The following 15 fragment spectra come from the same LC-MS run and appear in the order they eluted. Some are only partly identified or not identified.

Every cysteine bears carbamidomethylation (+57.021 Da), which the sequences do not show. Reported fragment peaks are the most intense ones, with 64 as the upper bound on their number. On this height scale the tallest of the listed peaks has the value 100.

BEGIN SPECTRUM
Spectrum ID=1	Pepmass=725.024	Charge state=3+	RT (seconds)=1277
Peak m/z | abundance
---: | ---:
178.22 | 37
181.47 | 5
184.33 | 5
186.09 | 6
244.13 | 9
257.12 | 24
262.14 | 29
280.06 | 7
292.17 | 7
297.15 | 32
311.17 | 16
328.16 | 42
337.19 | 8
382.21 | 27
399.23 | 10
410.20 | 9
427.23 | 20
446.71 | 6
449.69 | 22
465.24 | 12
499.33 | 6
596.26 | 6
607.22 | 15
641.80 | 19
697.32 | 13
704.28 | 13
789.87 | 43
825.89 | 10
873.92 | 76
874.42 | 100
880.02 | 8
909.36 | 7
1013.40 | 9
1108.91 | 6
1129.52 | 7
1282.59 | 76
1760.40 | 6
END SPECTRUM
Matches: {"AGQAVPAPAQPGPTSAASMGNHR": "60%", "anything else": "40%"}
Annotation: y13 at 1282.59; y13++ at 641.80; y16++ at 789.87; y18++ at 873.92; b3 at 257.12; b4 at 328.16; b5 at 427.23; y14-NH3++ at 697.32; b5-NH3 at 410.20; a5 at 399.23; GQ internal at 186.09; PAQ internal at 297.15; PAPA internal at 337.19; PAPAQ internal at 465.24; y18++ 13C at 874.42

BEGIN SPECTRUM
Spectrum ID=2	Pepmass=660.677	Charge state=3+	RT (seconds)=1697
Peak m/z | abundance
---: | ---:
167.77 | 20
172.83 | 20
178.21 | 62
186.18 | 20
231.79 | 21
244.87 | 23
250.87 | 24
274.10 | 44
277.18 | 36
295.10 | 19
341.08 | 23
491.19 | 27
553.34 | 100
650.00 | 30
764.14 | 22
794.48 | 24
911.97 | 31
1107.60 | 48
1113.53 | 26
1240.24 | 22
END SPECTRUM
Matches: {"SADASGANAKPDTGALPLAPR": "60%", "anything else": "40%"}
Annotation: y5 at 553.34; y5++ at 277.18; y8 at 794.48; y11 at 1107.60; b3 at 274.10

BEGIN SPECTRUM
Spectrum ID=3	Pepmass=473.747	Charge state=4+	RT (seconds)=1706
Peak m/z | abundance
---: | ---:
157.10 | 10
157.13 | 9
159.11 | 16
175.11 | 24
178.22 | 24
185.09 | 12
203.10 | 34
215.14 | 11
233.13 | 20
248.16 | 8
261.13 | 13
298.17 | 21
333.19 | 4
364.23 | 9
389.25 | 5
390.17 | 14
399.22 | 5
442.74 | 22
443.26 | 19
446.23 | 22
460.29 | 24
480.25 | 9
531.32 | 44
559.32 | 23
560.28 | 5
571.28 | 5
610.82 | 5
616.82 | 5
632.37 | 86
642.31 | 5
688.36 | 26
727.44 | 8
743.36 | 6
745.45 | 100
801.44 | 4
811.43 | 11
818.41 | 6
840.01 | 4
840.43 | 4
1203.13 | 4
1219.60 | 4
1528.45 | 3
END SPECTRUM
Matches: {"LAQEHVLTAWTAAHDTK": "90%"}
Monoisotopic mass: 1890.9588 Da
Annotation: y2 at 248.16; y5 at 571.28; y6 at 642.31; y7 at 743.36; b11-H2O++ at 616.82; b13-NH3++ at 688.36; a2 at 157.13
Probable second peptide in the scan: TTLTAALTR, 2+, precursor 474.28. Ions: b2 at 203.10; y3 at 389.25; y4 at 460.29; y5 at 531.32; y6 at 632.37; y7 at 745.45

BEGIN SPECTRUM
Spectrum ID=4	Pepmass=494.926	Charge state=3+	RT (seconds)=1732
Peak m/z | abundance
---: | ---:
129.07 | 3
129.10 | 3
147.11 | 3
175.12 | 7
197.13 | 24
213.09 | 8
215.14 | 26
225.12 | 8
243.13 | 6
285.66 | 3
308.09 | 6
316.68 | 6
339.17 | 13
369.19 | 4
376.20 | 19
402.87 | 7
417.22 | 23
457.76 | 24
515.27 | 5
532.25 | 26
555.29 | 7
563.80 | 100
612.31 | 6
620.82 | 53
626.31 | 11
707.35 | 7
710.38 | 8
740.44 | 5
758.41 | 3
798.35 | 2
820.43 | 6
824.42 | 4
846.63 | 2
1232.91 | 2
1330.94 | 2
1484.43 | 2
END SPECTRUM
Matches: {"ELNPDRLIDNQR": "99%"}
Monoisotopic mass: 1481.7587 Da
From protein: UPF0182 protein MSMEG_1959/MSMEI_1915 (MSMEG_1959, A0QTT7)
Annotation: y1 at 175.12; y3 at 417.22; y4 at 532.25; y6 at 758.41; y7++ at 457.76; y8++ at 515.27; y9++ at 563.80; y9+++ at 376.20; y10++ at 620.82; b2 at 243.13; y9-NH3++ at 555.29; y10-NH3++ at 612.31; b2-H2O at 225.12; b3-H2O at 339.17; b6-H2O at 707.35; b7-H2O at 820.43; a2 at 215.14; PD internal at 213.09; PDR internal at 369.19; PDRLID internal at 710.38

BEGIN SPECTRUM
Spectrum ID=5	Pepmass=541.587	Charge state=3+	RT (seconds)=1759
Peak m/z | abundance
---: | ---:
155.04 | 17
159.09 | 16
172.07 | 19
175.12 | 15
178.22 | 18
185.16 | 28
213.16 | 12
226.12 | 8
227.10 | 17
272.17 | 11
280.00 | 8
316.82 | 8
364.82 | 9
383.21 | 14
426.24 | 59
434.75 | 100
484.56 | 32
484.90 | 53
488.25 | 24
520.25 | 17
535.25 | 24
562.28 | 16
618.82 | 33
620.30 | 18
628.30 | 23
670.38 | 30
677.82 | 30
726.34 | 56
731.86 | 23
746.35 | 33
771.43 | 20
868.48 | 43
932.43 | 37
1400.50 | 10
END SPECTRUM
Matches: {"GNPDGIHWSFEAHR": "99%"}
Monoisotopic mass: 1621.7386 Da
From protein: Diglucosylglycerate octanoyltransferase (octT, A0R109)
Annotation: y1 at 175.12; y3 at 383.21; y6 at 746.35; y7 at 932.43; y8++ at 535.25; y10++ at 620.30; y11++ at 677.82; y12++ at 726.34; y12+++ at 484.56; b2 at 172.07; b2-NH3 at 155.04; PDGIH internal at 520.25; immonium W at 159.09; y12+++ 13C at 484.90

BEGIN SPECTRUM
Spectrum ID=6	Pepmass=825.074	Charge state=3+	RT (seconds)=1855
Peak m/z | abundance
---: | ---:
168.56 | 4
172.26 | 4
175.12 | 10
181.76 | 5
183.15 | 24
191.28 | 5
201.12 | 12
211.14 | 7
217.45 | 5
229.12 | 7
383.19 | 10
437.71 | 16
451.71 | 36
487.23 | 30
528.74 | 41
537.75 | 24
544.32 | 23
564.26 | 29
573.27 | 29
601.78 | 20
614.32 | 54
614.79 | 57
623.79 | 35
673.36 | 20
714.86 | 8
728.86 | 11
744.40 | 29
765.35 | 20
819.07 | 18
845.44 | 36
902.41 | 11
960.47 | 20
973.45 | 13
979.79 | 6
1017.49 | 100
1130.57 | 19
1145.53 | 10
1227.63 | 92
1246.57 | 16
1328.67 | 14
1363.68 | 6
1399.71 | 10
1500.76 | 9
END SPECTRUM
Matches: {"DIDHVNAHATATPIGDTAEANALR": "99%"}
Monoisotopic mass: 2472.1993 Da
From protein: 3-oxoacyl-(Acyl-carrier-protein) synthase 1 KasA (kasA, I7FPP0)
Annotation: y1 at 175.12; y5 at 544.32; y6 at 673.36; y7 at 744.40; y8 at 845.44; y9 at 960.47; y10 at 1017.49; y11 at 1130.57; y12 at 1227.63; y12++ at 614.32; y13 at 1328.67; y14 at 1399.71; y15 at 1500.76; b2 at 229.12; b7 at 765.35; b8 at 902.41; b8++ at 451.71; b9 at 973.45; b9++ at 487.23; b10++ at 537.75; b11 at 1145.53; b11++ at 573.27; b12 at 1246.57; b12++ at 623.79; b14++ at 728.86; b10-H2O++ at 528.74; b11-H2O++ at 564.26; b12-H2O++ at 614.79; a2 at 201.12; p-H2O+++ at 819.07; PI-CO internal at 183.15; PI internal at 211.14; PIGD internal at 383.19

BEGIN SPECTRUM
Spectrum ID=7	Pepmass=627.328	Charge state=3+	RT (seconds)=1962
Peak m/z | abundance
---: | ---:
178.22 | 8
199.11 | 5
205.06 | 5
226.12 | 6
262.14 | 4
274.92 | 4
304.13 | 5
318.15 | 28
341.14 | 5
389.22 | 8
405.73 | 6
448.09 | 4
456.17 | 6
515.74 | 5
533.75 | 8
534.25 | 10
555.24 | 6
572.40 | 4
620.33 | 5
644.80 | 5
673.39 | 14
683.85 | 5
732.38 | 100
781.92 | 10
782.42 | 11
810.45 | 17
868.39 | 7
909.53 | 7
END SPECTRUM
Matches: {"IGM[Oxidation]VPQDDVVHGQLTVR": "90%"}
Monoisotopic mass: 1878.9622 Da
Annotation: y6 at 673.39; y7 at 810.45; y7++ at 405.73; y8 at 909.53; y12++ at 683.85; y13++ at 732.38; y14++ at 781.92; b3 at 318.15; GM[Oxidation] internal at 205.06; PQ internal at 226.12; GM[Oxidation]V internal at 304.13; PQD internal at 341.14; PQDD internal at 456.17; PQDDV internal at 555.24; y14++ 13C at 782.42

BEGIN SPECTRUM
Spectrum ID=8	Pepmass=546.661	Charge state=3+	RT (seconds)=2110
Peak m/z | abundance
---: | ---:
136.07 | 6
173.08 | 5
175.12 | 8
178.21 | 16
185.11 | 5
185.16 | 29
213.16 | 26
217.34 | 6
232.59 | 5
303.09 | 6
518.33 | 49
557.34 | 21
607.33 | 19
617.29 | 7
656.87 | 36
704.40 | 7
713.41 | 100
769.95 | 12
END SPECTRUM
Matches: {"VLIVSNRDIAPVVSR": "90%"}
Monoisotopic mass: 1636.9624 Da
From protein: Spore protein YkvP/CgeB glycosyl transferase-like domain-containing protein (MSMEI_5810, I7FTP4)
Annotation: y1 at 175.12; y5 at 557.34; y11++ at 607.33; y12++ at 656.87; y13++ at 713.41; y14++ at 769.95; b2 at 213.16; y13-H2O++ at 704.40; a2 at 185.16

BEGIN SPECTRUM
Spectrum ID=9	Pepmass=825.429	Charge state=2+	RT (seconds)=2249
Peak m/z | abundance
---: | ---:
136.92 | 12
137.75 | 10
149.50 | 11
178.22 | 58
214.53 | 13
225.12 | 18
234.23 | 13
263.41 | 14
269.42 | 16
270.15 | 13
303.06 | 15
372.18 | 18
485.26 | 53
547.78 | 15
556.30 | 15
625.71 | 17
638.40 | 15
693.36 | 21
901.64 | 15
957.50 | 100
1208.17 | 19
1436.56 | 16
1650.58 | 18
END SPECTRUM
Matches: {"[Acetyl]-TVELAHPSTEPLASR": "90%"}
Monoisotopic mass: 1648.8420 Da
From protein: Conserved membrane protein (MSMEI_0772, I7FX00)
Annotation: y9 at 957.50; y10++ at 547.78; b3 at 372.18; b4 at 485.26; b5 at 556.30; b6 at 693.36; b2-H2O at 225.12

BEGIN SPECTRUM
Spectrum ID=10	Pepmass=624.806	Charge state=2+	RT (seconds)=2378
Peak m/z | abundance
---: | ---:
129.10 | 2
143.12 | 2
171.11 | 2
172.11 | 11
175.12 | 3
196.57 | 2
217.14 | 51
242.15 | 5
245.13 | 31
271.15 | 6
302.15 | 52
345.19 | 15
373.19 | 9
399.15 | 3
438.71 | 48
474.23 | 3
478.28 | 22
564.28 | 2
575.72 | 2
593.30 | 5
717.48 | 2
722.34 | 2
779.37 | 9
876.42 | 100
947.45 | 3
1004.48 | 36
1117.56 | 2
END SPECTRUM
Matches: {"MLGAPGEDGVFR": "99%"}
Monoisotopic mass: 1247.5969 Da
From protein: SPFH domain/band 7 family protein (MSMEI_3074, I7FLD9)
Annotation: y1 at 175.12; y4 at 478.28; y5 at 593.30; y6 at 722.34; y7 at 779.37; y8 at 876.42; y8++ at 438.71; y9 at 947.45; y9++ at 474.23; y10 at 1004.48; y11 at 1117.56; b2 at 245.13; b3 at 302.15; b4 at 373.19; a2 at 217.14; a4 at 345.19; LG-CO internal at 143.12; LG internal at 171.11; LGA internal at 242.15; PGED internal at 399.15

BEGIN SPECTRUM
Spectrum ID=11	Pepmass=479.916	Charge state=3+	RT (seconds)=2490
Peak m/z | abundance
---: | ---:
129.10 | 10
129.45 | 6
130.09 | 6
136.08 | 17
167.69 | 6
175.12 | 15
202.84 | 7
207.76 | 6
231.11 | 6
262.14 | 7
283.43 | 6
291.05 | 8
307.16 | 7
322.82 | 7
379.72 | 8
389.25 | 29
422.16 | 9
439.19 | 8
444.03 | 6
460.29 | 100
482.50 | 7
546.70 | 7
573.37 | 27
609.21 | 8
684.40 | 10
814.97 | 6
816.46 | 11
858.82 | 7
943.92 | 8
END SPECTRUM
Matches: {"SGQTTFDQIATLR": "90%"}
Monoisotopic mass: 1436.7260 Da
From protein: ABC transporter (MSMEG_1704, A0QT42)
Annotation: y1 at 175.12; y3 at 389.25; y4 at 460.29; y5 at 573.37; y7 at 816.46; y6-NH3 at 684.40

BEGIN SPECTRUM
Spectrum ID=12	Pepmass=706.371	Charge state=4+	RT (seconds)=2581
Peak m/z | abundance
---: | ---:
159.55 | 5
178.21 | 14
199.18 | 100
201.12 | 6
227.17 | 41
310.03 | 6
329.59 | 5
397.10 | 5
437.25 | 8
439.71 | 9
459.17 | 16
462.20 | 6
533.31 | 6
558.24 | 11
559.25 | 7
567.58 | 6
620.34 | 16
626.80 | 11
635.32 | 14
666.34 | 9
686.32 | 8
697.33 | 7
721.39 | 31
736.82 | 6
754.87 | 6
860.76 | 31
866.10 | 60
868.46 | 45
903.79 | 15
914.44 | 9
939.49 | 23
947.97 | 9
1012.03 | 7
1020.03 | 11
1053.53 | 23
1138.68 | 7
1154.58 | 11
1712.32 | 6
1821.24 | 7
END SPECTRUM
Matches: {"IIVDDEVKAEKVSNQTNAFTSCLLK": "90%"}
Monoisotopic mass: 2821.4532 Da
From protein: MmpS4 (mmpS4, Q2YHI9)
Annotation: y4 at 533.31; y5 at 620.34; y6 at 721.39; y7 at 868.46; y8 at 939.49; y9 at 1053.53; y10 at 1154.58; y18++ at 1020.03; y23+++ at 866.10; y24+++ at 903.79; b2 at 227.17; a2 at 199.18; VDDE internal at 459.17; TSCL internal at 462.20

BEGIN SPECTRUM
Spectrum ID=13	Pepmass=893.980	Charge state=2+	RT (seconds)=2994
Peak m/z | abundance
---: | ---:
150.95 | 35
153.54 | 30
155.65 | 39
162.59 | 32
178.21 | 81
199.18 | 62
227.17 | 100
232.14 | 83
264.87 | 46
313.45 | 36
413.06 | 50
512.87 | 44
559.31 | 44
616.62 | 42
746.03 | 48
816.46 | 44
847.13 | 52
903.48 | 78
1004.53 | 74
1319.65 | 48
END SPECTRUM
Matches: {"ILAGLDEATSGTVLVDGR": "90%"}
Monoisotopic mass: 1785.9472 Da
Annotation: y2 at 232.14; y5 at 559.31; y8 at 816.46; y9 at 903.48; y10 at 1004.53; y13 at 1319.65; b2 at 227.17; a2 at 199.18

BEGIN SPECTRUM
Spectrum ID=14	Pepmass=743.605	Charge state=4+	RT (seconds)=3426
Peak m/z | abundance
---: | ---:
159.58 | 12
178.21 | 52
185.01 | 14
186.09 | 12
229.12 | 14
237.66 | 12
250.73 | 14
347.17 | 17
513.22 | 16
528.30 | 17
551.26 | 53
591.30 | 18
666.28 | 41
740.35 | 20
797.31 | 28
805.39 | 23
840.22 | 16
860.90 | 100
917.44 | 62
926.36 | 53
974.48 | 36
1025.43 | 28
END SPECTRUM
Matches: {"GAGLGGGHDEREQTLNQLLVEMDGFGDR": "90%"}
Monoisotopic mass: 2970.3890 Da
From protein: ATP-dependent zinc metalloprotease FtsH (ftsH, I7GG40)
Annotation: y3 at 347.17; y5 at 551.26; y6 at 666.28; y7 at 797.31; y8 at 926.36; y9 at 1025.43; y9++ at 513.22; b3 at 186.09; b17++ at 860.90; b18++ at 917.44; VE internal at 229.12

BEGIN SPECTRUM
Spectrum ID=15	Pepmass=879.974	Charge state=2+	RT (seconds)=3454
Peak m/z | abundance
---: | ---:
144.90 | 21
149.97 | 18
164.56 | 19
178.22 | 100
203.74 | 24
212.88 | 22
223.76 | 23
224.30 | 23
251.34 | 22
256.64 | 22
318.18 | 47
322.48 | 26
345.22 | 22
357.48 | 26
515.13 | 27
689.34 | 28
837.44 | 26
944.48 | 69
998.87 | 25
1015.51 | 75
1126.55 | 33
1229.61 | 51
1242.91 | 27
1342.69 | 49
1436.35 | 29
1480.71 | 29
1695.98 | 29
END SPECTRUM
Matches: {"VAFVLDVAGDNEALVAR": "90%"}
Monoisotopic mass: 1757.9312 Da
From protein: Extracellular solute-binding protein, family protein 3 (MSMEG_0114, A0QNP2)
Annotation: y3 at 345.22; y9 at 944.48; y10 at 1015.51; y12 at 1229.61; y13 at 1342.69; b3 at 318.18

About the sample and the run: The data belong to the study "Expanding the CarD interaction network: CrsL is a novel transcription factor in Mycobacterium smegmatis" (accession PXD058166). Source organism: Mycolicibacterium smegmatis. Proteins were cut into peptides with trypsin. Mass spectrometer: Orbitrap Fusion Lumos. Fragmentation method: HCD.